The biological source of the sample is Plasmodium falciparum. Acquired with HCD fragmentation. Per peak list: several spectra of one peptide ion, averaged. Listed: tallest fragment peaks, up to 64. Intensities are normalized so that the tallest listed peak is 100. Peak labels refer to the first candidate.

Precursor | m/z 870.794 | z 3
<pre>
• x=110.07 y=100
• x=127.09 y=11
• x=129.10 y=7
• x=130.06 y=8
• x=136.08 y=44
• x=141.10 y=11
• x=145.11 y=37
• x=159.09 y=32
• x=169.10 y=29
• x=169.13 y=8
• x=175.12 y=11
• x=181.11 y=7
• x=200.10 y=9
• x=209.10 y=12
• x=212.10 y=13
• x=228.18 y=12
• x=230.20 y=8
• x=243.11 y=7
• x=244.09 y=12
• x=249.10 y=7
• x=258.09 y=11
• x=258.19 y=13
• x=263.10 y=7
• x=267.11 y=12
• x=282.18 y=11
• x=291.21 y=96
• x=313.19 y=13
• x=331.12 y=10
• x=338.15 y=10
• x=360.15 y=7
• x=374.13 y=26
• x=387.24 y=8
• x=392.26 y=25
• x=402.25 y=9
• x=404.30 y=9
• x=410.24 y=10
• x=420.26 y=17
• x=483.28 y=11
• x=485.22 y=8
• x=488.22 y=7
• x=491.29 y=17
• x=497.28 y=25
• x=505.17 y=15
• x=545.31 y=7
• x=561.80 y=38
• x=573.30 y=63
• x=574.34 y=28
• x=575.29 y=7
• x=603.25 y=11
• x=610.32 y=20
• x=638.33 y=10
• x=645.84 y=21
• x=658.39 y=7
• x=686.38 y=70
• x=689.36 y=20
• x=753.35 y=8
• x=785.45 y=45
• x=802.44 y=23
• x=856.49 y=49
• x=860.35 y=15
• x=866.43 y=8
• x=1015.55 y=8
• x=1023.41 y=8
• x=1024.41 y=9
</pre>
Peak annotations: 291.21 -> y1 +K[iTRAQ4plex], 420.26 -> y2 +E, 491.29 -> y3 +A, 638.33 -> y4 +M[Oxidation], 753.35 -> y5 +D, 866.43 -> y6 +L, 258.19 -> b1 +[iTRAQ4plex]-L, 387.24 -> b2 +E, 573.30 -> b4 +GE, 686.38 -> b5 +L, 785.45 -> b6 +V, 856.49 -> b7 +A, 497.28 -> b8^2 +H, 561.80 -> b9^2 +E, 610.32 -> b10^2 +P, 645.84 -> b11^2 +A, 402.25 -> y2-18, 574.34 -> y4-64, 689.36 -> y5-64, 802.44 -> y6-64, 1015.55 -> y8-64, 230.20 -> a1, 545.31 -> a4, 658.39 -> a5, 141.10 -> int(PA-28), 169.10 -> int(PA), 181.11 -> int(AH-28), 209.10 -> int(AH), 243.11 -> int(QN), 249.10 -> int(HE-18), 267.11 -> int(HE), 282.18 -> int(PAI), 313.19 -> int(AIQ), 338.15 -> int(AHE), 410.24 -> int(PAIQ), 110.07 -> imm H, 145.11 -> whole tag
Candidate: [iTRAQ4plex]-LEGELVAHEPAIQNVLDM[Oxidation]AEK[iTRAQ4plex]
Assignment confidence: 0.99
Mods: an iTRAQ 4-plex tag on the N-terminus, oxidation on M18 and an iTRAQ 4-plex tag on K21
Theoretical neutral mass: 2609.3614 Da
Matched intensity: 71%
Cleavages seen: 16 of 20